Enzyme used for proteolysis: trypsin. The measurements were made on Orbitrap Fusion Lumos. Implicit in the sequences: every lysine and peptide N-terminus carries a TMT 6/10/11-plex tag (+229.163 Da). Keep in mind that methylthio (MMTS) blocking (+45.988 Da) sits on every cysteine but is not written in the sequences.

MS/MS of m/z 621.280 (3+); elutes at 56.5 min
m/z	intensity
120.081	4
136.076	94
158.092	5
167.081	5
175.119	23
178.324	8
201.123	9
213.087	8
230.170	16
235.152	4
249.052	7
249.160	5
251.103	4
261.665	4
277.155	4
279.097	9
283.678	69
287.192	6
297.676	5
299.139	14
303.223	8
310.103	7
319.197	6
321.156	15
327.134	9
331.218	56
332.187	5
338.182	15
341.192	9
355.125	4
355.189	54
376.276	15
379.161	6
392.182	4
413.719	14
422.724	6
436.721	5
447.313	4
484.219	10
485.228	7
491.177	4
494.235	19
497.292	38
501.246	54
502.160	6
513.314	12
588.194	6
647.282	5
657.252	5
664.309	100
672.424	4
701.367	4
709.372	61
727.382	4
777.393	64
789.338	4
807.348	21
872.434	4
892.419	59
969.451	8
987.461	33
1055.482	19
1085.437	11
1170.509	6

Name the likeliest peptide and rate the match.
TPS[+79.9663]PDYDLYYYR (0.98)

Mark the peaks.
* 136.076 = Imm-Y
* 158.092 = y1-NH3
* 175.119 = y1
* 213.087 = PD internal
* 230.170 = intact tag
* 249.160 = LY-CO internal
* 251.103 = DY-CO internal
* 277.155 = LY internal
* 279.097 = DY internal
* 299.139 = YY-CO internal
* 303.223 = a1
* 321.156 = y2-NH3
* 327.134 = YY internal
* 331.218 = b1
* 338.182 = y2
* 392.182 = YDL internal
* 484.219 = y3-NH3
* 491.177 = PDYD internal
* 497.292 = b3-H3PO4
* 501.246 = y3
* 647.282 = y4-NH3
* 664.309 = y4
* 709.372 = b5-H3PO4
* 777.393 = y5
* 789.338 = b5-H2O
* 807.348 = b5
* 872.434 = b6-H3PO4
* 892.419 = y6
* 987.461 = b7-H3PO4
* 1055.482 = y7
* 1085.437 = b7
* 1170.509 = y8

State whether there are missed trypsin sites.
None present.

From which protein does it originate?
Titin (Ttn, A2ASS6), residues 33859 to 33870.

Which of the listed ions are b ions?
b1, b5 and b7.

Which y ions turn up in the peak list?
y1, y2, y3, y4, y5, y6, y7 and y8.